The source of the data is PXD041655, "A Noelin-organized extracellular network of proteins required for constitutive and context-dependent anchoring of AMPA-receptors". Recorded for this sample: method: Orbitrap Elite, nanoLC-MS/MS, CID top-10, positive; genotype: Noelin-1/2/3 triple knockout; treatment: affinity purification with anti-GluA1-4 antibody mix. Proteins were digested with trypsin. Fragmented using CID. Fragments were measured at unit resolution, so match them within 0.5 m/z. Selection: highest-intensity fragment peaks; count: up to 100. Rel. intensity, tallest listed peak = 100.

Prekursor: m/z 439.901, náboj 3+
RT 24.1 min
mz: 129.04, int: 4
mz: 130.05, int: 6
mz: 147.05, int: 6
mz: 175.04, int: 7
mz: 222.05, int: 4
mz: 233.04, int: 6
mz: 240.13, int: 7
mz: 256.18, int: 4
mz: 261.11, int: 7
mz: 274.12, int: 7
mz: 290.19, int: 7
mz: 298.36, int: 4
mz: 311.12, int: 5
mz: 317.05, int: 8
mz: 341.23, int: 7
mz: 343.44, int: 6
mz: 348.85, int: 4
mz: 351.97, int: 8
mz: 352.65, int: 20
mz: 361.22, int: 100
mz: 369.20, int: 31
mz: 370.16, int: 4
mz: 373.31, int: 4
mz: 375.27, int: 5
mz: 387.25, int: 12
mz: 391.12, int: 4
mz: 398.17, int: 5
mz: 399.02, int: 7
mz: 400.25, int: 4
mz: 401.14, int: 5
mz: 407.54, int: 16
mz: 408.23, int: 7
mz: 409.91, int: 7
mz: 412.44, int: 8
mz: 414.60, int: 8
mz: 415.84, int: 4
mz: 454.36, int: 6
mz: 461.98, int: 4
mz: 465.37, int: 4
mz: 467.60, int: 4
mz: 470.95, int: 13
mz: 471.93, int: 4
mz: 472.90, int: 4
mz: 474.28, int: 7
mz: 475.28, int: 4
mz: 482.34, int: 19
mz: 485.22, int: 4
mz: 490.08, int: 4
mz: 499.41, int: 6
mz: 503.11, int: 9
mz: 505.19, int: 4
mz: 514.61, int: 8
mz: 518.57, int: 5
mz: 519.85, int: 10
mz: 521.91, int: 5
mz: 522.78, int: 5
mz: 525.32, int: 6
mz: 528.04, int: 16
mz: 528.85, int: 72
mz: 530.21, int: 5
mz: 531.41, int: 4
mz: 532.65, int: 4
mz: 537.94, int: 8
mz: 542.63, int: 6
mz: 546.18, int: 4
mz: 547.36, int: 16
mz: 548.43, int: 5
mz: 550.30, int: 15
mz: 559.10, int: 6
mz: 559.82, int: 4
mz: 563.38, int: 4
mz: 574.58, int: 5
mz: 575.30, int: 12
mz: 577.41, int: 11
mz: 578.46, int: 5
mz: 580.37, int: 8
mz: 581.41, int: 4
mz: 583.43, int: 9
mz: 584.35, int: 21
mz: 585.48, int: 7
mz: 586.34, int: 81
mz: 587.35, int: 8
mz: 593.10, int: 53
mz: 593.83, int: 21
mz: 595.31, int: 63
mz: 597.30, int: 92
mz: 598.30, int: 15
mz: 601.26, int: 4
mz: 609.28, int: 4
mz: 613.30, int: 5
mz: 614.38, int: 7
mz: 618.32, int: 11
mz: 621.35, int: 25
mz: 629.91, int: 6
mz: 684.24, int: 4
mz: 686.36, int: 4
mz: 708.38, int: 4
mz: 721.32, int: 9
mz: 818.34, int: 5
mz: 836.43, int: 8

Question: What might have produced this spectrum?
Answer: {"RVILDC[+71.0371]ERDK": "90%"}

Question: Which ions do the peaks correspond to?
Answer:
y1 147.05
b2 256.18
y5++ 361.22
b3 369.20
b3 iso1 370.16
b4 482.34
b8-H2O++ 519.85
b8++ 528.85
y4 547.36
y4 iso1 548.43
b9-H2O++ 577.41
b9++ 586.34
b5 597.30
b5 iso1 598.30
y5 721.32
y6 836.43

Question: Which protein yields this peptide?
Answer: Glutamate receptor 2 (Gria2, P23819, Mus musculus), residues 206 to 215 (not unique: other genes encoding it, 1).

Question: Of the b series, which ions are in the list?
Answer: b2, b3, b4, b5, b8 and b9.